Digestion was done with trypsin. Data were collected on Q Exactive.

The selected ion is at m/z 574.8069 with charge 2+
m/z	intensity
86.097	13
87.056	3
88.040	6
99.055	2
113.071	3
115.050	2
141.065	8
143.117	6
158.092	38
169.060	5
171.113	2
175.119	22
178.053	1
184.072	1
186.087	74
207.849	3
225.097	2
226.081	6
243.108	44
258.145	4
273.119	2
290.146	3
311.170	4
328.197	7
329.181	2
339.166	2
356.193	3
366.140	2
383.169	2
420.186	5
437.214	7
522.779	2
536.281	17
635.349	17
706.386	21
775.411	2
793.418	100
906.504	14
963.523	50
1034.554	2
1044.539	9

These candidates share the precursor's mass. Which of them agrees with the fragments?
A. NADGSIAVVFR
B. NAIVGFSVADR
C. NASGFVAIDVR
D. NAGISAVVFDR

NAGISAVVFDR, candidate D. Matched b and y ions: 4 for A, 5 for B, 5 for C and 13 for D.

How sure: confident, 99%
Peaks accounted for: imm L/I at 86.097 | a1 at 87.056 | imm D at 88.040 | internal GI-CO at 143.117 | a2 at 158.092 | b2-NH3 at 169.060 | internal GI at 171.113 | y1 at 175.119 | b2 at 186.087 | b3-H2O at 225.097 | b3-NH3 at 226.081 | b3 at 243.108 | internal GIS at 258.145 | y2-NH3 at 273.119 | y2 at 290.146 | a4 at 328.197 | internal AGIS at 329.181 | b4-NH3 at 339.166 | b4 at 356.193 | y3-NH3 at 420.186 | y3 at 437.214 | y4 at 536.281 | y5 at 635.349 | y6 at 706.386 | y7-H2O at 775.411 | y7 at 793.418 | y8 at 906.504 | y9 at 963.523 | y10 at 1034.554